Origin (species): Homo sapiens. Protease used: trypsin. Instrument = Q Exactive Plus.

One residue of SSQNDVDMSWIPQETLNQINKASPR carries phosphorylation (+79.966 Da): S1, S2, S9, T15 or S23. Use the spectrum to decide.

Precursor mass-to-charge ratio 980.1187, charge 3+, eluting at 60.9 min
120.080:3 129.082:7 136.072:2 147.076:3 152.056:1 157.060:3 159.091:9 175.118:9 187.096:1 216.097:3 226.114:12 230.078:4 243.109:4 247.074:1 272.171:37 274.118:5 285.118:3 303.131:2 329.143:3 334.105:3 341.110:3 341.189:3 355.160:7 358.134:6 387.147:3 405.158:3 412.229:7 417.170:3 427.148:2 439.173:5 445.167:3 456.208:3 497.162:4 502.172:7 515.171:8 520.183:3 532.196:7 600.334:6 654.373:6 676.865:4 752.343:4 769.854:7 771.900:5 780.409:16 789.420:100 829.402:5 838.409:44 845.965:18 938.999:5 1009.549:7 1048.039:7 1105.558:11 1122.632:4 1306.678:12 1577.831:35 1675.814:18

The observation of y3 at 439.173 and y6 at 752.343 is consistent with S23 and inconsistent with T15. It is S23, and not S9, that fits y3 at 439.173, y14^2 at 838.409 and y14 at 1675.814. The signal assigned to b5 at 532.196, y14^2 at 838.409 and y14 at 1675.814 is compatible with S23 and not with S2. SSQNDVDMSWIPQETLNQINKAS(ph)PR, modified at S23.

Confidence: 99%
Fragment ions: [(175.118, "y1"), (272.171, "y2"), (439.173, "y3"), (752.343, "y6"), (1675.814, "y14"), (838.409, "y14^2"), (303.131, "b3"), (417.170, "b4"), (532.196, "b5"), (341.189, "y3-H3PO4"), (412.229, "y4-H3PO4"), (654.373, "y6-H3PO4"), (1009.549, "y9-H3PO4"), (1122.632, "y10-H3PO4"), (676.865, "y12-H3PO4^2"), (1577.831, "y14-H3PO4"), (789.420, "y14-H3PO4^2"), (829.402, "y14-H2O^2"), (845.965, "y15-H3PO4^2"), (938.999, "y16-H3PO4^2"), (1048.039, "y18-H3PO4^2"), (1105.558, "y19-H3PO4^2"), (157.060, "b2-H2O"), (285.118, "b3-H2O"), (515.171, "b5-NH3"), (147.076, "a2"), (216.097, "internal SQ"), (230.078, "internal ND"), (243.109, "internal QN"), (247.074, "internal DM"), (274.118, "internal SW"), (329.143, "internal NDV"), (334.105, "internal DMS"), (355.160, "internal PQE"), (358.134, "internal QND"), (387.147, "internal MSW-H2O"), (405.158, "internal MSW"), (445.167, "internal SQND"), (456.208, "internal PQET"), (520.183, "internal DMSW"), (159.091, "imm(W)")]